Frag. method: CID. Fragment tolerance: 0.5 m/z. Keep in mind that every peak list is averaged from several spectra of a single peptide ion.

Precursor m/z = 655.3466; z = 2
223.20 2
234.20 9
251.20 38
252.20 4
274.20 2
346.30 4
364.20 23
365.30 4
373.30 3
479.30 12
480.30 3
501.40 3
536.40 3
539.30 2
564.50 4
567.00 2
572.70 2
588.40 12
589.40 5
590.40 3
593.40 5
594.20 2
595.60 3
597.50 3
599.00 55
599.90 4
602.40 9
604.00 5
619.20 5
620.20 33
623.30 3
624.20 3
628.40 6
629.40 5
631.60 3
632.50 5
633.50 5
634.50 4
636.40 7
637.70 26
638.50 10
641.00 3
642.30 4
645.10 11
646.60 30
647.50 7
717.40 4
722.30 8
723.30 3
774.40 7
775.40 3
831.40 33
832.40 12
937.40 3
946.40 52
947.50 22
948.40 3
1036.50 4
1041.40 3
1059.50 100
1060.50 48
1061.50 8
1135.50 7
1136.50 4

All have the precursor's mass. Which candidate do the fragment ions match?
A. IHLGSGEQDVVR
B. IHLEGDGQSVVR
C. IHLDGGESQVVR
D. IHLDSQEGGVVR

It is C, IHLDGGESQVVR. How many b and y ions does each candidate match? 10 for A, 13 for B, 19 for C and 12 for D.

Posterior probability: 0.99
Marked peaks: a2 = 223.20; b2 = 251.20; y2 = 274.20; b3-18 = 346.30; b3 = 364.20; b3 iso1 = 365.30; y3 = 373.30; b4 = 479.30; b4 iso1 = 480.30; y4 = 501.40; b5 = 536.40; y5 = 588.40; y5 iso1 = 589.40; b6 = 593.40; y11^2 = 599.00; parent-18^2 = 646.60; y6 = 717.40; b7 = 722.30; b7 iso1 = 723.30; y7 = 774.40; y7 iso1 = 775.40; y8 = 831.40; y8 iso1 = 832.40; b9 = 937.40; y9 = 946.40; y9 iso1 = 947.50; b10 = 1036.50; y10 = 1059.50; y10 iso1 = 1060.50; b11 = 1135.50; b11 iso1 = 1136.50